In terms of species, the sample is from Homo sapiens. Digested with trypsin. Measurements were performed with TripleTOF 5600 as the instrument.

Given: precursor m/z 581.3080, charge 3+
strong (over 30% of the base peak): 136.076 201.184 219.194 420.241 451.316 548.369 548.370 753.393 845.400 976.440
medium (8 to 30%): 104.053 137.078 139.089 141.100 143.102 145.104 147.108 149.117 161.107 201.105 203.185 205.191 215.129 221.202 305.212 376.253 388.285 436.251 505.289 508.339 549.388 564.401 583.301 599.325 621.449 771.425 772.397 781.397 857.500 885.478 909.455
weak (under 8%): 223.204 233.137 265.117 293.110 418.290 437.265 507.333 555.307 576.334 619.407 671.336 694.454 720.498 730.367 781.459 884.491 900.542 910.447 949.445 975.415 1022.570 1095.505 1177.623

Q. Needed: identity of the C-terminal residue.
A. K = lysine.

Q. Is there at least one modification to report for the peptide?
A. Affirmative: an iTRAQ 8-plex tag on the N-terminus and an iTRAQ 8-plex tag on K9.

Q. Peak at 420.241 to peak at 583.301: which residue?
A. The two peaks differ by 163.060; this matches tyrosine (Y), residue mass 163.063.

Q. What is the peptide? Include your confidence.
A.
#1 (itraq8)-DYFDMFAPK(itraq8) (near certain)

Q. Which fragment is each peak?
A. y1 +K(itraq8) = 451.316 | y2 +P = 548.370 | y3 +A = 619.407 | b1 +(itraq8)-D = 420.241 | b2 +Y = 583.301 | b3 +F = 730.367 | b4 +D = 845.400 | b5 +M = 976.440 | a2 = 555.307 | immonium M = 104.053 | immonium Y = 136.076 | intact tag = 305.212 | immonium Y iso1 = 137.078

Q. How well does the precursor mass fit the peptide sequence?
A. The theoretical value, m/z 581.3075, yields a relative error of +0.9 ppm.

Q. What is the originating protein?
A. Paxillin (PXN, P49023), residues 467 to 475.